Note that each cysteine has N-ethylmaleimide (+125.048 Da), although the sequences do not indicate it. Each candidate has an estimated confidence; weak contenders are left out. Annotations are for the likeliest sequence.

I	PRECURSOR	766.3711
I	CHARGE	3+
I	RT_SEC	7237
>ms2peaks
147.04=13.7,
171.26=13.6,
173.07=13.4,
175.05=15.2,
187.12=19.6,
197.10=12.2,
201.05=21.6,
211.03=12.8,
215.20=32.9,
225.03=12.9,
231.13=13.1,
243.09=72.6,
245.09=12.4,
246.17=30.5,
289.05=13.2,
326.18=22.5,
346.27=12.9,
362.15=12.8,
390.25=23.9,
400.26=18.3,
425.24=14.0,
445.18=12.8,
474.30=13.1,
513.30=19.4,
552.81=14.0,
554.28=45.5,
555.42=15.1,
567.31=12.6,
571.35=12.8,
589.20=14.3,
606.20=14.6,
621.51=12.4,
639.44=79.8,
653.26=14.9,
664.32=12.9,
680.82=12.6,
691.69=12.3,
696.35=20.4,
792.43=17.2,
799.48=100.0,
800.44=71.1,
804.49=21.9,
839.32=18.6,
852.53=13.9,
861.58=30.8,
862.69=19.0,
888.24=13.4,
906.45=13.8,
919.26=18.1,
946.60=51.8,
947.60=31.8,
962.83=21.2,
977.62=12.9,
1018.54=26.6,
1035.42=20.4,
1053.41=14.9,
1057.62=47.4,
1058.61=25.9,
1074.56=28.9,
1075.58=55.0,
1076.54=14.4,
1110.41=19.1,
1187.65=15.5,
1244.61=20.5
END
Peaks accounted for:
147.04: y1
246.17: y2
474.30: y4
799.48: y7
400.26: y7(2+)
946.60: y8
1074.56: y9
1187.65: y10
1244.61: y11
696.35: y12(2+)
243.09: b2
390.25: b3
606.20: b5
792.43: b7
906.45: b8
1053.41: b9
1110.41: b10
225.03: b2-18
888.24: b8-18
1035.42: b9-18
215.20: a2
362.15: a3
589.20: y5 or b5-17
947.60: y8 iso1
Proposed sequence: [Acetyl]-EAFTDADNFGIQFPLDLDVK, 75% / none of these, 25%
Precursor neutral mass: 2296.091 Da

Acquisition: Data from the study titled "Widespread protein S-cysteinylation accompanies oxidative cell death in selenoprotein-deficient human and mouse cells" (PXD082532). Species listed for the study: Homo sapiens and Mus musculus. In situ TCA precipitation, lysis with NEM thiol blocking, acetone re-precipitation, in-gel trypsin digestion; C18 nanoLC 130-min gradient, Orbitrap Fusion Lumos with FAIMS (-40/-55/-70 V), DDA with HCD and ion-trap MS2. Protease used: trypsin. Acquisition: HCD on Orbitrap Fusion Lumos. Fragment masses are of low resolution, good to about 0.5 m/z.